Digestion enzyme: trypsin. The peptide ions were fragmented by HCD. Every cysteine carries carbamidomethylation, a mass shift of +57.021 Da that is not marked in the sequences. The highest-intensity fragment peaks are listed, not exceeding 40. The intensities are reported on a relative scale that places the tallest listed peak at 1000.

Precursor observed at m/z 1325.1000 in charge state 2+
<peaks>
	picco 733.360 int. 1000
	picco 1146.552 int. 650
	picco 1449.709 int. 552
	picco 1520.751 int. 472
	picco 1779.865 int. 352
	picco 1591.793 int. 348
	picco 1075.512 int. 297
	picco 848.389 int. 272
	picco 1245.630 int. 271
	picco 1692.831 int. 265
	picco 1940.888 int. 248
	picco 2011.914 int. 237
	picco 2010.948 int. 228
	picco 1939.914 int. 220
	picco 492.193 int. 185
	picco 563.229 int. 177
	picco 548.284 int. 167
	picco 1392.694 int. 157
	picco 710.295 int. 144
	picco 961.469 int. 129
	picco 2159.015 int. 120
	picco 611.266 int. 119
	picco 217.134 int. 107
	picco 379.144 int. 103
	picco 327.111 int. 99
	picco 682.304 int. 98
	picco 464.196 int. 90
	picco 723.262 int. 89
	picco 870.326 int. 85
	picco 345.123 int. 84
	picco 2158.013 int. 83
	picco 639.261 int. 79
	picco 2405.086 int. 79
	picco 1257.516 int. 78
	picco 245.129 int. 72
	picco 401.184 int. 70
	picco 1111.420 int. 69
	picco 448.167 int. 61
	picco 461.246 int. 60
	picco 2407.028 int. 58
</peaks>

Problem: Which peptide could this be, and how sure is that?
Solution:
1) FPSCFACSTAAGFVANIDGQSTNAR (99%)

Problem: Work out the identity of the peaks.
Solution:
* 461.246 = y4
* 548.284 = y5
* 733.360 = y7
* 848.389 = y8
* 961.469 = y9
* 1075.512 = y10
* 1146.552 = y11
* 1245.630 = y12
* 1392.694 = y13
* 1449.709 = y14
* 1520.751 = y15
* 1591.793 = y16
* 1692.831 = y17
* 1779.865 = y18
* 1939.914 = y19
* 2010.948 = y20
* 2158.013 = y21
* 2405.086 = y23
* 245.129 = b2
* 492.193 = b4
* 639.261 = b5
* 710.295 = b6
* 870.326 = b7
* 1257.516 = b12
* 1111.420 = b10-H2O
* 217.134 = a2
* 464.196 = a4
* 611.266 = a5
* 682.304 = a6
* 327.111 = internal PSC-H2O
* 345.123 = internal PSC
* 379.144 = internal CFA
* 563.229 = internal PSCFA
* 723.262 = internal PSCFAC
* 2159.015 = y21 iso1

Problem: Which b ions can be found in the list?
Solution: b2, b4, b5, b6, b7 and b12.

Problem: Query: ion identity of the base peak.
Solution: The ion observed at m/z 733.360 is y7. It represents the last 7 residues (GQSTNAR), charge 1+.

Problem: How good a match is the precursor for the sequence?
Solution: Theory gives m/z 1325.0947; the error is then +4.0 ppm.

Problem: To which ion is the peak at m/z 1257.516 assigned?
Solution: Peak m/z 1257.516 -> b12: the first 12 residues (FPSCFACSTAAG), charge 1+.